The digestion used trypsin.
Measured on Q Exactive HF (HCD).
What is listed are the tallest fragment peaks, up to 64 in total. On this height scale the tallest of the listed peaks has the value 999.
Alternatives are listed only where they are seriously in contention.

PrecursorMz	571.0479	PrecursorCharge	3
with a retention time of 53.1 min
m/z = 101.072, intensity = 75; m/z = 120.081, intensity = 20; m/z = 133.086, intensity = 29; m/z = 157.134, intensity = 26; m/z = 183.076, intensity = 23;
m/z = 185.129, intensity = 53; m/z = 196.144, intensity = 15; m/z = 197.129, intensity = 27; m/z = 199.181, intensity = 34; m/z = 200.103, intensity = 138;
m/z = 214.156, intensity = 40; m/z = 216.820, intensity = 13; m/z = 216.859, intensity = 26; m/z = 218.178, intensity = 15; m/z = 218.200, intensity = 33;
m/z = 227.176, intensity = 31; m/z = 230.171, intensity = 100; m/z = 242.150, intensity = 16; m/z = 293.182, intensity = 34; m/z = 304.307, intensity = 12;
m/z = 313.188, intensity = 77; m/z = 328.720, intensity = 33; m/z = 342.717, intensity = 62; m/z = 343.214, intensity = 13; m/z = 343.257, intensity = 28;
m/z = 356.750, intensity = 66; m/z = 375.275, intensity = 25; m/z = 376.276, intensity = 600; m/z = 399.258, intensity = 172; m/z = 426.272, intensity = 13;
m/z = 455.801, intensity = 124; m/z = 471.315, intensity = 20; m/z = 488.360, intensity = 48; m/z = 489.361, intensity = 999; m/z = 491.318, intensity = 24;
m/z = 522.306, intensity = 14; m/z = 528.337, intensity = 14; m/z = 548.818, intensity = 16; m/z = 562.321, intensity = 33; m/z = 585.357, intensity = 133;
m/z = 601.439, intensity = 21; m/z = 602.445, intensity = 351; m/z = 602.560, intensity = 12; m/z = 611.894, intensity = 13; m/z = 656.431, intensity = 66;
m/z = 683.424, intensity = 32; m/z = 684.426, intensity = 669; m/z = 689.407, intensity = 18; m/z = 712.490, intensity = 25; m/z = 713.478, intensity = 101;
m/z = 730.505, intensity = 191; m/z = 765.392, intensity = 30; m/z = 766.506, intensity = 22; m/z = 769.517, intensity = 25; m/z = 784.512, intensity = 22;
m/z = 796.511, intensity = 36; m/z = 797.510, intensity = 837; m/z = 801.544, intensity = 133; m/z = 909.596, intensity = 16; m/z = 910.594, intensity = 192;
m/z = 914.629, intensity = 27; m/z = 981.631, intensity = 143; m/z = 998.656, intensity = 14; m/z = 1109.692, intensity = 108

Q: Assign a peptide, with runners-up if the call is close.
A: (+229.16)-LQGGVLLAQILK(+229.16), 99%

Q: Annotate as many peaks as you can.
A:
immonium Q 101.072
int. LA-CO 157.134
int. LA 185.129
int. LL-CO 199.181
int. AQ 200.103
int. QI-CO 214.156
int. LL 227.176
whole tag 230.171
int. QI 242.150
int. LAQ 313.188
b1 343.257
y1 376.276
int. LLAQ 426.272
b2 471.315
y2 489.361
b3 528.337
b4 585.357
y3 602.445
a5 656.431
b5 684.426
y4-H2O 712.490
y4-NH3 713.478
y4 730.505
a6 769.517
y5-NH3 784.512
b6 797.510
y5 801.544
b7 910.594
y6 914.629
b8 981.631
b9 1109.692